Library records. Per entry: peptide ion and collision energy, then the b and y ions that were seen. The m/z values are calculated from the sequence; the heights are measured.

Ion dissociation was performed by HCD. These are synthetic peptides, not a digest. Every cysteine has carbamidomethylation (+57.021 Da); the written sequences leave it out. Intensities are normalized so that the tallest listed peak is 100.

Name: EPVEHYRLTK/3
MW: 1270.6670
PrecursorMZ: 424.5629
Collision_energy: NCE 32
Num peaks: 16
147.11 21 y1
248.16 9 y2
259.18 4 y4^2+
326.17 2 b3
340.71 21 y5^2+
361.24 4 y3
409.24 100 y6^2+
473.76 46 y7^2+
512.76 2 b8^2+
517.35 10 y4
523.29 45 y8^2+
563.29 15 b9^2+
571.82 6 y9^2+
680.41 50 y5
817.47 17 y6
946.51 7 y7

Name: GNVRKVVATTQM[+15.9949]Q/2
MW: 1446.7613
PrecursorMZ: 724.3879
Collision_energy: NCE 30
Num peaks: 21
147.08 29 y1
172.07 5 b2
294.11 100 y2
422.17 20 y3
427.24 10 b4
513.81 5 b10^2+
523.22 16 y4
555.34 11 b5
577.84 21 b11^2+
624.27 11 y5
638.86 3 y11^2+
651.35 25 b12^2+
654.40 30 b6
695.30 13 y6
753.47 55 b7
794.37 7 y7
824.51 43 b8
925.56 24 b9
1026.61 21 b10
1154.66 52 b11
1301.70 3 b12

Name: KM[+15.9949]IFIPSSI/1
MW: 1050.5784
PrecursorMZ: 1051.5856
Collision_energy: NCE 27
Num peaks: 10
276.14 3 b2
389.22 9 b3
403.22 13 y4
516.30 5 y5
536.29 17 b4
649.37 100 b5
746.43 3 b6
776.46 1 y7
833.46 2 b7
920.49 3 b8

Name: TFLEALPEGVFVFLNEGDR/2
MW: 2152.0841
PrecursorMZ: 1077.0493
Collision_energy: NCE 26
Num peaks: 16
175.12 2 y1
249.12 11 b2
362.21 9 b3
491.25 9 b4
562.29 35 b5
590.25 4 y5
675.37 39 b6
703.34 4 y6
739.87 11 y13^2+
850.41 12 y7
949.47 3 y8
1057.56 4 b10
1096.54 16 y9
1252.63 9 y11
1478.73 100 y13
1591.81 3 y14

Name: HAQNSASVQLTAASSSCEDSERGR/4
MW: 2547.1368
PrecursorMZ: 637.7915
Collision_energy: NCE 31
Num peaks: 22
209.10 4 b2
348.66 8 b7^2+
398.19 7 b8^2+
451.20 5 b4
462.22 5 b9^2+
518.76 8 b10^2+
538.24 7 b5
548.23 8 y9^2+
569.29 8 b11^2+
591.74 9 y10^2+
604.32 8 y5
609.27 15 b6
635.26 33 y11^2+
670.78 56 y12^2+
696.31 24 b7
706.30 65 y13^2+
756.82 100 y14^2+
795.37 19 b8
804.37 8 y23^3+
813.36 52 y15^2+
877.39 38 y16^2+
923.43 24 b9

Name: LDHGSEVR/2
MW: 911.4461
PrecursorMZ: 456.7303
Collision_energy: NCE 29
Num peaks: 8
175.12 13 y1
274.19 15 y2
342.67 100 y6^2+
400.19 48 y7^2+
490.26 10 y4
547.28 72 y5
639.27 12 b6
684.34 10 y6

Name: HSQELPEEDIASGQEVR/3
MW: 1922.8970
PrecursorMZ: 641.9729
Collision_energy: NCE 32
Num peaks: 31
175.12 14 y1
225.10 6 b2
274.19 15 y2
298.15 2 b5^2+
338.17 2 y6^2+
346.67 2 b6^2+
353.16 4 b3
373.69 1 y7^2+
403.23 4 y3
411.19 2 b7^2+
430.24 1 y8^2+
475.71 2 b8^2+
482.20 23 b4
531.29 6 y4
533.23 3 b9^2+
588.31 41 y5
589.77 1 b10^2+
595.28 100 b5
665.32 3 y12^2+
675.34 82 y6
692.34 2 b6
746.38 97 y7
821.38 13 b7
825.87 1 b15^2+
859.46 9 y8
950.42 4 b8
974.49 10 y9
1065.45 57 b9
1103.53 4 y10
1178.53 3 b10
1232.58 2 y11

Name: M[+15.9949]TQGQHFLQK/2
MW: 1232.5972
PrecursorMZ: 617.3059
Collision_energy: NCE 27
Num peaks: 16
147.11 78 y1
249.09 54 b2
275.17 55 y2
377.15 22 b3
388.26 47 y3
493.26 24 y8^2+
535.32 38 y4
672.38 55 y5
699.29 33 b6
800.44 22 y6
846.36 35 b7
857.46 100 y7
959.44 68 b8
985.52 50 y8
1086.57 36 y9
1087.50 55 b9

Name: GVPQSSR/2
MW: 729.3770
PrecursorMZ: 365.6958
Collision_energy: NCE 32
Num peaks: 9
157.10 21 b2
175.12 31 y1
262.15 4 y2
287.65 97 y5^2+
337.19 3 y6^2+
349.18 69 y3
477.24 100 y4
574.29 95 y5
673.36 3 y6